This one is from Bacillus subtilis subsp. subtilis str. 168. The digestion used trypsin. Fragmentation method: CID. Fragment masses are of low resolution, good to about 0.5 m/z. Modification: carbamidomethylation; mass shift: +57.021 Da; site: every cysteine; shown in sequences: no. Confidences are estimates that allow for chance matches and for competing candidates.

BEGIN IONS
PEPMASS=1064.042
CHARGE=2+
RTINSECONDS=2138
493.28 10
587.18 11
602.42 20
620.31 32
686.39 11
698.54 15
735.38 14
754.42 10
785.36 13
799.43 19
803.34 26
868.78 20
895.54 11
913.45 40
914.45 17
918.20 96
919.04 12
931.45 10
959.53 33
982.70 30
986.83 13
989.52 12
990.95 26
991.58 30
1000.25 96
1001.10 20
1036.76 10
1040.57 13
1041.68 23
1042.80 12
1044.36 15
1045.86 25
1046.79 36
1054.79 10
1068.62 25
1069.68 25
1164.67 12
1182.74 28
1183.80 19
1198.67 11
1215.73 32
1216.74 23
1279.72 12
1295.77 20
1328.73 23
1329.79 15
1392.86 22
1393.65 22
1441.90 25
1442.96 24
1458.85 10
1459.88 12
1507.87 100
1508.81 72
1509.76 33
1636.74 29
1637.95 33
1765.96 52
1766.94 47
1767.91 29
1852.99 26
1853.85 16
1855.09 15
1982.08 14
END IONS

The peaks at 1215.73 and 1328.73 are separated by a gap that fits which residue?
The match is leucine or isoleucine (L/I): gap 113.00, residue mass 113.08.

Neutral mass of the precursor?
Taking the proton mass 1.00728 off the m/z and then multiplying by 2 gives 2126.069 Da.

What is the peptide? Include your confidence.
YEVMYIIRPNIDEESKK [very high, 99%]

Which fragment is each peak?
620.31 y5 | 735.38 y6 | 1215.73 y10 | 1328.73 y11 | 1441.90 y12 | 868.78 y14^2 | 918.20 y15^2 | 982.70 y16^2 | 686.39 b5 | 799.43 b6 | 1068.62 b8 | 1279.72 b10 | 1392.86 b11 | 1507.87 b12 | 1636.74 b13 | 1765.96 b14 | 1852.99 b15 | 602.42 y5-18 | 1041.68 y9-18 | 1198.67 y10-17 | 895.54 b7-17 | 1042.80 y9-18 M+1 | 1216.74 y10 M+1 | 1329.79 y11 M+1 | 1442.96 y12 M+1 | 1508.81 b12 M+1 | 1766.94 b14 M+1 | 1853.85 b15 M+1